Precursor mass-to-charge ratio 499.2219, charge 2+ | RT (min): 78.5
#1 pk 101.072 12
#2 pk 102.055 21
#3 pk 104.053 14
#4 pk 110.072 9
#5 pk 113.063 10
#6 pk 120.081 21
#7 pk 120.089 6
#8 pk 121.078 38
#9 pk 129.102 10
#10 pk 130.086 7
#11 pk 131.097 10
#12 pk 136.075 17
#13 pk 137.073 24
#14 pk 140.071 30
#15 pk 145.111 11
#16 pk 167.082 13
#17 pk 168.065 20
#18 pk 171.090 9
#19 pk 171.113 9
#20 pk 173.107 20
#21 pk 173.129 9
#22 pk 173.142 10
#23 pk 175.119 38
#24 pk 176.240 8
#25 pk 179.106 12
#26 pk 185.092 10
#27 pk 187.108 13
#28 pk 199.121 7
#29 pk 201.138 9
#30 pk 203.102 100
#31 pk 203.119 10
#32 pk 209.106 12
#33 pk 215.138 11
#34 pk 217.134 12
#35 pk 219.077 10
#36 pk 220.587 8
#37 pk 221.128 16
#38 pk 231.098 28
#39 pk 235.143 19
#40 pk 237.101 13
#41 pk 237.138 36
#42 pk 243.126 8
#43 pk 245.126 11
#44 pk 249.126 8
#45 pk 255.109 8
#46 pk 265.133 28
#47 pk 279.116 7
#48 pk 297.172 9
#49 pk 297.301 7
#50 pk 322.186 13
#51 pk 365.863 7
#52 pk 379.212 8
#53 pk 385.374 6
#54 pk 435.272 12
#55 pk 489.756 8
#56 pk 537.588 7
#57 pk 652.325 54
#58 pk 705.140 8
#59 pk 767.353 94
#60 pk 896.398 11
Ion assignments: 175.12: y1+, 322.19: y2+, 435.27: y3+, 652.33: y5+, 767.35: y6+, 896.40: y7+, 231.10: b2+, 203.10: a2+, 102.06: Imm-E, 120.08: Imm-F
Call: TEDGC(+57.02)LFR
Confidence: 90%
Other candidates: none in contention
Mods: carbamidomethylation on C5 | Molecular formula: C41H64N12O15S | Explained intensity: 39% | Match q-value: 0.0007 | Protein's organism: Physcomitrium patens | Precursor neutral mass: 996.429 Da | Stretches of unproven order: G4-C5

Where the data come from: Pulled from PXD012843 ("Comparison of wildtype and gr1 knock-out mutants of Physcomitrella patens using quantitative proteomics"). Sample source (organism): Physcomitrium patens. Recorded for this sample: material: protonema; treatment: low light; mixed genotypes: wild type background (plastid roGFP2 sensor line) and gr1 knockout. The proteins had been digested by trypsin. These are HCD spectra acquired on Q Exactive.